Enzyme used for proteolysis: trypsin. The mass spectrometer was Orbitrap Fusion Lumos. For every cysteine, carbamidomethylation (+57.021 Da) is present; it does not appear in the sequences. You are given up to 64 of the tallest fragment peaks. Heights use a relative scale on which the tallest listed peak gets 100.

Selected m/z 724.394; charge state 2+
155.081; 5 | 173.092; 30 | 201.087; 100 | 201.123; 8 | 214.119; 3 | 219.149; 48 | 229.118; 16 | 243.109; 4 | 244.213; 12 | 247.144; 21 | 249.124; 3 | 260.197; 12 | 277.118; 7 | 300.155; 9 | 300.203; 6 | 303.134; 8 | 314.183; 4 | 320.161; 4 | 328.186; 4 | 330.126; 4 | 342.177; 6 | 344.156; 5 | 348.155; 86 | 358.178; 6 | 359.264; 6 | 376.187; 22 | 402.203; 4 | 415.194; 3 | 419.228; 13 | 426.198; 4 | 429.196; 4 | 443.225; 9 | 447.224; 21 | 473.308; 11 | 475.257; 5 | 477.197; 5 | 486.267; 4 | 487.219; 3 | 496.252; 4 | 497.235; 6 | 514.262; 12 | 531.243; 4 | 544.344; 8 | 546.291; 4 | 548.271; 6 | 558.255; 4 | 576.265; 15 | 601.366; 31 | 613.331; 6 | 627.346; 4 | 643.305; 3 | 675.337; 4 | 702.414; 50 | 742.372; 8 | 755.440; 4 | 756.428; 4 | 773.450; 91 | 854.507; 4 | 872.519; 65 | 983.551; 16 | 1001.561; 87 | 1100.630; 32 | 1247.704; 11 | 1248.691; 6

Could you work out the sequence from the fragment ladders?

Precursor at m/z 724.394 and 2+, hence neutral mass 1446.773 Da.

y ladder, read from the C-terminal end, beginning with water plus a proton (19.018):
y2 260.197: +241.179 = a gap consistent with K + L/I
y3 359.264: +99.067 = V
y4 473.308: +114.044 = N
y5 544.344: +71.036 = A
y6 601.366: +57.022 = G
y7 702.414: +101.048 = T
y8 773.450: +71.036 = A
y9 872.519: +99.069 = V
y10 1001.561: +129.042 = E
y11 1100.630: +99.069 = V
y12 1247.704: +147.074 = F
How far from the last y ion to MH+? 200.08 = a gap consistent with A + E

b series, N-terminal residue first, counted from a proton (1.007):
b2 201.087: +200.080 = a gap consistent with A + E
b3 348.155: +147.068 = F
b4 447.224: +99.069 = V
b5 576.265: +129.041 = E
b6 675.337: +99.072 = V

Combined: [200.080 Da]FVEVATGANV[241.179 Da]. These steps give only the mass of each gap.

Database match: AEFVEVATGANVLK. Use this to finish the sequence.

AE accounts for the 200.080 gap (calc. 200.080).
LK accounts for the 241.179 gap (calc. 241.179).
The whole peptide comes to 1446.772 Da, against 1446.773 measured.

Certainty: firm, 99%
Ion assignments:
260.20 → y2
359.26 → y3
473.31 → y4
544.34 → y5
601.37 → y6
702.41 → y7
773.45 → y8
872.52 → y9
1001.56 → y10
1100.63 → y11
1247.70 → y12
201.09 → b2
348.16 → b3
447.22 → b4
576.27 → b5
675.34 → b6
755.44 → y8-H2O
756.43 → y8-NH3
854.51 → y9-H2O
983.55 → y10-H2O
558.26 → b5-H2O
173.09 → a2
320.16 → a3
419.23 → a4
548.27 → a5
201.12 → internal VE-CO
214.12 → internal NV
219.15 → internal FV-CO
229.12 → internal VE
243.11 → internal GAN
247.14 → internal FV
249.12 → internal EF-CO
277.12 → internal EF
300.16 → internal EVA
328.19 → internal VEV
342.18 → internal GANV
344.16 → internal TGAN
358.18 → internal EFV-H2O
376.19 → internal EFV
475.26 → internal FVEV